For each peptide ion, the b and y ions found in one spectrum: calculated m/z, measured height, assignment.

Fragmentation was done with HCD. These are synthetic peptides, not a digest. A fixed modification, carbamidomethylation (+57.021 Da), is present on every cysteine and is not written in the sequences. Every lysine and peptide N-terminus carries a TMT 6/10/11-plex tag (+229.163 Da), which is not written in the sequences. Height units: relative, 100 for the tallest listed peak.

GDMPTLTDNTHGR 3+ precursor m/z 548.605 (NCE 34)
BEGIN PEAKS
175.119;5 [y(1)]
185.103;3 [y(3)++]
232.140;13 [y(2)]
235.627;2 [y(4)++]
292.649;5 [y(5)++]
350.162;6 [y(6)++]
369.199;17 [y(3)]
400.686;16 [y(7)++]
402.219;48 [b(2)]
457.228;6 [y(8)++]
470.247;14 [y(4)]
507.752;1 [y(9)++]
533.259;100 [b(3)]
584.290;35 [y(5)]
630.312;4 [b(4)]
699.317;43 [y(6)]
731.360;71 [b(5)]
800.365;76 [y(7)]
844.444;15 [b(6)]
913.449;22 [y(8)]
1014.496;9 [y(9)]
1060.518;3 [b(8)]
END PEAKS

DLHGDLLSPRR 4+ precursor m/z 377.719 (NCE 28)
BEGIN PEAKS
175.119;8 [y(1)]
214.640;2 [y(3)++]
258.156;3 [y(4)++]
298.174;15 [b(3)++]
314.698;4 [y(5)++]
326.684;3 [b(4)++]
345.197;59 [b(1)]
350.865;48 [y(9)+++]
371.240;41 [y(6)++]
384.198;21 [b(5)++]
388.560;35 [y(10)+++]
428.273;2 [y(3)]
428.754;10 [y(7)++]
440.740;11 [b(6)++]
445.252;2 [b(10)+++]
457.264;100 [y(8)++]
458.281;45 [b(2)]
497.282;1 [b(7)++]
515.305;2 [y(4)]
525.794;7 [y(9)++]
END PEAKS

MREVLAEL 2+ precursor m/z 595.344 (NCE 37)
BEGIN PEAKS
132.102;18 [y(1)]
261.145;4 [y(2)]
332.182;4 [y(3)]
361.211;4 [b(1)]
373.215;18 [b(4)++]
429.757;44 [b(5)++]
465.276;59 [b(6)++]
517.312;4 [b(2)]
529.797;100 [b(7)++]
646.354;5 [b(3)]
745.423;9 [b(4)]
858.507;17 [b(5)]
929.544;18 [b(6)]
1058.587;10 [b(7)]
END PEAKS